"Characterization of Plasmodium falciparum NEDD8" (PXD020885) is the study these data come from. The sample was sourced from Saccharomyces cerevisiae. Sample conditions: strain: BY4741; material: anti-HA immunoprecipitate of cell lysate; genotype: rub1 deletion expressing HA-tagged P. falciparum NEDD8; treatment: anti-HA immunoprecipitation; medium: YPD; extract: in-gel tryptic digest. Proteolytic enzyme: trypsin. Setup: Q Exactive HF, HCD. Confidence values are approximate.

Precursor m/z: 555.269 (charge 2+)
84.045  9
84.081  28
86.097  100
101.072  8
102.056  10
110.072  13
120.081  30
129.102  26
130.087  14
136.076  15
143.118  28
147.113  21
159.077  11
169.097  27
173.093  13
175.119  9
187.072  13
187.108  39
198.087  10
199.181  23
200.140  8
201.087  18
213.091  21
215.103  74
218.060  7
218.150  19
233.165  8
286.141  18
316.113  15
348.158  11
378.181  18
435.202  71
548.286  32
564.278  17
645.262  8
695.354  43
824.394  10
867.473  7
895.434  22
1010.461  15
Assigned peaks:
* 147.113 = y1
* 218.150 = y2
* 378.181 = y3
* 435.202 = y4
* 548.286 = y5
* 695.354 = y6
* 824.394 = y7
* 895.434 = y8
* 1010.461 = y9
* 215.103 = b2
* 286.141 = b3
* 129.102 = y1-18
* 130.087 = y1-17
* 200.140 = y2-18
* 187.108 = a2
* 159.077 = int. DA-28
* 173.093 = int. AE-28
* 187.072 = int. DA
* 201.087 = int. AE
* 218.060 = int. GC[Carbamidomethyl]
* 316.113 = int. DAE
* 348.158 = int. AEF
* 84.045 = E-18 immonium
* 84.081 = K-17 immonium
* 86.097 = L/I immonium
* 102.056 = E immonium
* 120.081 = F immonium
Peptide: VDAEFIGC[Carbamidomethyl]AK
Confidence: confident, 99%
Intensity explained: 78%
Bond coverage: 9 of 9
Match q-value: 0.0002
Protein: Actin cytoskeleton-regulatory complex protein SLA1 (SLA1, P32790)
Position in protein: 509-518
Species: Saccharomyces cerevisiae
Measured neutral mass: 1108.523 Da
Order taken from the database: none